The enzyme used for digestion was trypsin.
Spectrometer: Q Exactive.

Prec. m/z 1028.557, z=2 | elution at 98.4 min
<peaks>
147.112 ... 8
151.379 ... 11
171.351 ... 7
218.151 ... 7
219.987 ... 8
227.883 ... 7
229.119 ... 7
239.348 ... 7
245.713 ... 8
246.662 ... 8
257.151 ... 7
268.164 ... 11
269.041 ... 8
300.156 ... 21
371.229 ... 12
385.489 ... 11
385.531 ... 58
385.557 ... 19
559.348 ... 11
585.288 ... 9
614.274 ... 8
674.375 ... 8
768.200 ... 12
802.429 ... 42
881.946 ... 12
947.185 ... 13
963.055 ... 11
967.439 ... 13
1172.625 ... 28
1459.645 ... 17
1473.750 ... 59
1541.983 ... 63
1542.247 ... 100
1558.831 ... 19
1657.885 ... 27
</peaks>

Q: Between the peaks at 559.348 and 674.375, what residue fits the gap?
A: Observed 115.027, residue mass 115.027, matched to aspartate (D).

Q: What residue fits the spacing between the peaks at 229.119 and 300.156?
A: The step is 71.037; alanine (A) has residue mass 71.037 and matches it.

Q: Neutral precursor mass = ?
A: A neutral mass of 2055.099 Da follows from (m/z − 1.00728) × 2.

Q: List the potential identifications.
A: EVAVLAGMIAAEVGADVEIAK (98%)

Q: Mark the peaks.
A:
147.112 → y1
218.151 → y2
559.348 → y5
674.375 → y6
802.429 → y8
1172.625 → y12
1473.750 → y15
1657.885 → y17
229.119 → b2
300.156 → b3

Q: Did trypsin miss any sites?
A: It has none.

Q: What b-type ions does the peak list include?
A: b2 and b3.

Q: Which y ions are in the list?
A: y1, y2, y5, y6, y8, y12, y15 and y17.